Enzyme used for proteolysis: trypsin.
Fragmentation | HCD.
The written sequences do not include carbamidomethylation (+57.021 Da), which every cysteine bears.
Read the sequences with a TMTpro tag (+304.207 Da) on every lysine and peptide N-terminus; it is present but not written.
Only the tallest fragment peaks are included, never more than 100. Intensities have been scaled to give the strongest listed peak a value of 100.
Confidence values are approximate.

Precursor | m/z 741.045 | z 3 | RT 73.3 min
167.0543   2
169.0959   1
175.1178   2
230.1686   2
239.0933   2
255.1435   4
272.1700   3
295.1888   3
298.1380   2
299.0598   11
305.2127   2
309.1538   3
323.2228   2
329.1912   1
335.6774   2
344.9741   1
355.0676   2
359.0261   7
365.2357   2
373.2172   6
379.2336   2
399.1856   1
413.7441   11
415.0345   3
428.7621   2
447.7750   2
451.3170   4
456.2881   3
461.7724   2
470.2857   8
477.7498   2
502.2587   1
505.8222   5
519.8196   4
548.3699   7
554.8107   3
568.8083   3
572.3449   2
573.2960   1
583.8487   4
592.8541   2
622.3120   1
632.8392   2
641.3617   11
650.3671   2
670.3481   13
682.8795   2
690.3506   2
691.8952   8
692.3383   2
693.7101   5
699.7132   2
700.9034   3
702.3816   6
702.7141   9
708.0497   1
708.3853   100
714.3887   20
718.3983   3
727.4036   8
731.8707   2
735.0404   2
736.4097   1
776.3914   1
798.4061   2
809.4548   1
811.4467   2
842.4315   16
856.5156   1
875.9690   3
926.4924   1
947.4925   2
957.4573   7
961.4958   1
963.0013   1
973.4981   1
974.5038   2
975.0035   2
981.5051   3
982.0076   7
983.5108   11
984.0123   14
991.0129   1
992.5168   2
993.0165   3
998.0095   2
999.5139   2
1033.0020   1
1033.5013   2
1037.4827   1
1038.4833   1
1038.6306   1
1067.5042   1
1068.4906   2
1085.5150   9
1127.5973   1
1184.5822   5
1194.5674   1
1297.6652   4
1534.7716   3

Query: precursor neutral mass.
Neutral mass = 3 × (m/z − 1.00728) = 2220.113 Da.

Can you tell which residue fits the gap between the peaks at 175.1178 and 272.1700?
A residue mass of 97.0528, that of proline (P), matches the observed gap of 97.0522.

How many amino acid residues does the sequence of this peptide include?
Number of residues: 17.

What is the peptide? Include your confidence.
QRPAS(ph)LVQDTAPAETPR, very high, 99%

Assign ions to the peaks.
internal PA (169.0959), y1 (175.1178), y2-17 (255.1435), y2 (272.1700), b2(2+) (295.1888), internal PAE (298.1380), cleaved tag (305.2127), y6(2+) (335.6774), y3 (373.2172), b4(2+) (379.2336), internal PAET (399.1856), b5-98(2+) (413.7441), b6-98(2+) (470.2857), y4 (502.2587), b7-98(2+) (519.8196), b7(2+) (568.8083), b2-17 (572.3449), y5 (573.2960), b8-98(2+) (583.8487), b8(2+) (632.8392), b9-98(2+) (641.3617), y6 (670.3481), b9(2+) (690.3506), prec-98(3+) (708.3853), b11-98(2+) (727.4036), b10-18(2+) (731.8707), prec-18(3+) (735.0404), b11(2+) (776.3914), b13-98(2+) (811.4467), y8 (842.4315), b14-98(2+) (875.9690), b15-98(2+) (926.4924), y9 (957.4573), b7-98 (1038.6306), y10-18 (1067.5042), y10-17 (1068.4906), y10 (1085.5150), y11 (1184.5822), y12 (1297.6652)

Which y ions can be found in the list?
y1, y2, y3, y4, y5, y6, y8, y9, y10, y11 and y12.

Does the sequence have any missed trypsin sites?
No.